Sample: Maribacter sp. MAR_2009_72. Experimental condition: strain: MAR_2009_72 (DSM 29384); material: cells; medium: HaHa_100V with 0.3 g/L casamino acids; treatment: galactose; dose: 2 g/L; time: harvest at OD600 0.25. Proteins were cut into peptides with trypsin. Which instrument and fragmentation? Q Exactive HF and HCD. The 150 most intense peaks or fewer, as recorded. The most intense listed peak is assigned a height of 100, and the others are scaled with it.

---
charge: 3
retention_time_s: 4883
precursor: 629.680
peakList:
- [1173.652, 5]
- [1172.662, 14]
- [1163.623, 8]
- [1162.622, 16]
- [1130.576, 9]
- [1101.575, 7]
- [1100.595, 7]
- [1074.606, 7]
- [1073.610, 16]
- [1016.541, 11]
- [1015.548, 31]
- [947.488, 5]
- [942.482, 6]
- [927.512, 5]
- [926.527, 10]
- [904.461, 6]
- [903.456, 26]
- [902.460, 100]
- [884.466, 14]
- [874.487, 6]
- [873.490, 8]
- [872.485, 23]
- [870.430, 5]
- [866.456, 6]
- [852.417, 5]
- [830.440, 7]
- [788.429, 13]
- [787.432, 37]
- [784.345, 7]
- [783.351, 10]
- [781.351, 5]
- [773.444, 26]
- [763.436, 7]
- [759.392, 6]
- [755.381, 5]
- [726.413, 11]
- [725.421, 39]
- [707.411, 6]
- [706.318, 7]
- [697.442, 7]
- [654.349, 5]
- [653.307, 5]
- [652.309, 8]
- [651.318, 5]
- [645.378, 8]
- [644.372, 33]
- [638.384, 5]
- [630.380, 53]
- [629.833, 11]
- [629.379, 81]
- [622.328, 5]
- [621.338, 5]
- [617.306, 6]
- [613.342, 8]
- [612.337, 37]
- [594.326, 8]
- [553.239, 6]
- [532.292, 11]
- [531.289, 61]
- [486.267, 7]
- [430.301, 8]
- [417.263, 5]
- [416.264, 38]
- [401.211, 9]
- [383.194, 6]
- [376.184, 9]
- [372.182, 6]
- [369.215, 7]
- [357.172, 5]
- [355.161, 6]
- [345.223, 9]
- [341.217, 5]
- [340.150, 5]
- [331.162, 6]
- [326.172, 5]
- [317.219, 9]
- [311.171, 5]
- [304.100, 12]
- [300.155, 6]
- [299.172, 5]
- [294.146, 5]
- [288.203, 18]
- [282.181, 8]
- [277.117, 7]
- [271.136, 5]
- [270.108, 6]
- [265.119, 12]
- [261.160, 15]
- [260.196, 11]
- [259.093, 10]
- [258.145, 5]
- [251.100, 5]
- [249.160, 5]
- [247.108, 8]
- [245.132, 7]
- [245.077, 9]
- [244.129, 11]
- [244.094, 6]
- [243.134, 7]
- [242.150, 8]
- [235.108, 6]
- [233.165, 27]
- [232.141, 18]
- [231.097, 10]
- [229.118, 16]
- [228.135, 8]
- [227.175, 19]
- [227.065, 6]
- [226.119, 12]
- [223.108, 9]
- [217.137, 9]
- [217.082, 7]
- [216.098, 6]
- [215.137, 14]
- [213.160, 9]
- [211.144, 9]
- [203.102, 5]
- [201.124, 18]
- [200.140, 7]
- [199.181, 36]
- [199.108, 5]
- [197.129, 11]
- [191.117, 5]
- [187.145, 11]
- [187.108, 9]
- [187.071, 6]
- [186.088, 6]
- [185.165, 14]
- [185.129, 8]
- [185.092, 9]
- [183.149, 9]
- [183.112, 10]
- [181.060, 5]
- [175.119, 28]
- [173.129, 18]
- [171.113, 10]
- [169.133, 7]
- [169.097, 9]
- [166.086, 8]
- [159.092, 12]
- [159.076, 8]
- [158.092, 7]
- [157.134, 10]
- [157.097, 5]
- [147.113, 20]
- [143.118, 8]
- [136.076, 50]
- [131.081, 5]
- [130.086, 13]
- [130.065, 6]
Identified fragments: 175.119 y1, 232.141 y2, 345.223 y3, 416.264 y4, 531.289 y5, 644.372 y6, 787.432 y7, 902.460 y8, 1015.548 y9, 1162.622 y10, 244.129 b2, 331.162 b3, 166.086 b3^2+, 612.337 b6, 725.421 b7, 872.485 b8, 1100.595 b10, 622.328 b11^2+, 158.092 y1-NH3, 226.119 b2-H2O, 594.326 b6-H2O, 707.411 b7-H2O, 242.150 internal AIG, 282.181 internal PAI, 300.155 internal IDA, 369.215 internal SPAI, 376.184 internal FID, 532.292 y5 M+1, 613.342 b6 M+1, 645.378 y6 M+1, 788.429 y7 M+1, 873.490 b8 M+1, 874.487 b8 M+2, 903.456 y8 M+1, 904.461 y8 M+2, 1163.623 y10 M+1
Plausible peptides:
#1 DKSPAIIFIDE(+14.02)IDAIGR, 90%
Molecular formula: C85H139N21O27
Calculated monoisotopic mass: 1886.0149 Da
Intensity explained: 37%
Bonds covered: 13 of 16
Observed mass: 1886.018 Da
Order not shown by the fragments: D1-K2, P4-I6